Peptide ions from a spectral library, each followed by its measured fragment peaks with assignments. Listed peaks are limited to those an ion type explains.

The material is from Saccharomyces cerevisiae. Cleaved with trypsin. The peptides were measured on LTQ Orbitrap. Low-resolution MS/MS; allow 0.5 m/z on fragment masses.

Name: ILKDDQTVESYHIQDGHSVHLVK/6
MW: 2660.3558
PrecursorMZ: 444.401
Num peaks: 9
199.18 7 a2
227.16 6 b2
293.09 100 b5++
359.33 3 y3
457.63 9 y12+++ or b8++
541.03 30 y14+++
578.50 26 y5-NH3
583.97 75 y15+++
617.27 18 y11++
Certainty: strong, 95%